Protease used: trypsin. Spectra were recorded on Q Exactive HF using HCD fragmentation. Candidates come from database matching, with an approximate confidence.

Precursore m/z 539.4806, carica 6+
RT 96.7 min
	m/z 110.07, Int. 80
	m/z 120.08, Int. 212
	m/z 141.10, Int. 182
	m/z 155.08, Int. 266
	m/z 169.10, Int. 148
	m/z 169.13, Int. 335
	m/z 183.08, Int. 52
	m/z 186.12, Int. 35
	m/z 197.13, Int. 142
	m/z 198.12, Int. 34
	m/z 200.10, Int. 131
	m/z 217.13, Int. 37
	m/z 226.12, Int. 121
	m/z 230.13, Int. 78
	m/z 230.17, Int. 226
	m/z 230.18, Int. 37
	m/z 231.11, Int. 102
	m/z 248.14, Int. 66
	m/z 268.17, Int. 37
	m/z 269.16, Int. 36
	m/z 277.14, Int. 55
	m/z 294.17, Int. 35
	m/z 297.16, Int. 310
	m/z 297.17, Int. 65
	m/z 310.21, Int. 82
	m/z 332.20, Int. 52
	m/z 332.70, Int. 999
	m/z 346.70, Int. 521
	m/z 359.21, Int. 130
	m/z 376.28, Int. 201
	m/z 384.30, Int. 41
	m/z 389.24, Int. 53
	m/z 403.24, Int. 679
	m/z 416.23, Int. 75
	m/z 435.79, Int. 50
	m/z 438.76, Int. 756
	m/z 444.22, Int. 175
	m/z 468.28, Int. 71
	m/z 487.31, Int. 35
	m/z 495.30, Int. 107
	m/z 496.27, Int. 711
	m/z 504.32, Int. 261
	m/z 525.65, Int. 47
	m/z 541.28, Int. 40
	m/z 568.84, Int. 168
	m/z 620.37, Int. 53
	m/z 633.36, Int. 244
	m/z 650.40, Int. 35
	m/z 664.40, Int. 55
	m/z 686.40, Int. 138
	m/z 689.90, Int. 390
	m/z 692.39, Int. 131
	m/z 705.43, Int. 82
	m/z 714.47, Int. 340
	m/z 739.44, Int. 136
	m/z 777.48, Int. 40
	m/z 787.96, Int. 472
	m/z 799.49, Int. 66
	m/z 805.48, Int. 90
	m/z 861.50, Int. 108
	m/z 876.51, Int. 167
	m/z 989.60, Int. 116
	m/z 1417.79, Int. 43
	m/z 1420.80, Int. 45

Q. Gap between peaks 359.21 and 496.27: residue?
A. The gap equals 137.06 and corresponds to histidine (H), which has a residue mass of 137.06.

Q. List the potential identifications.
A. (+229.16)-EHPVLALPGAPAQFPVLEEHRPLQK(+229.16)
Confidence: 0.99

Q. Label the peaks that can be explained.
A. 110.07 = H immonium; 120.08 = F immonium; 141.10 = int(AP-CO); 155.08 = int(PG); 169.10 = int(AP); 169.13 = int(PV-CO); 197.13 = int(PV); 200.10 = int(AQ); 226.12 = int(PGA); 230.17 = cleaved tag; 268.17 = int(LPG); 294.17 = int(HR); 297.16 = int(PAQ); 297.17 = b3 2+; 310.21 = int(PVL); 346.70 = b4 2+; 359.21 = b1; 376.28 = y1; 403.24 = b5 2+; 435.79 = y5 2+; 438.76 = b6 2+; 444.22 = int(PAQF); 468.28 = a2; 487.31 = y2-NH3; 495.30 = b7 2+; 496.27 = b2; 504.32 = y6 2+; 525.65 = y11 3+; 541.28 = int(PAQFP); 568.84 = y7 2+; 633.36 = y8 2+; 664.40 = a4; 689.90 = y9 2+; 692.39 = b4; 714.47 = y4; 739.44 = y10 2+; 777.48 = a5; 787.96 = y11 2+; 805.48 = b5; 861.50 = y12 2+; 876.51 = b6; 989.60 = b7

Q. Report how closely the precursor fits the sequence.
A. The calculated m/z is 539.4795, so the error is +2.0 ppm.

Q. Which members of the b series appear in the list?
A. b1, b2, b3, b4, b5, b6 and b7.

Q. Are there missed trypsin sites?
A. Zero.

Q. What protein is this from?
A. GDP-fucose protein O-fucosyltransferase 1 (POFUT1, Q9H488), residues 186 to 210.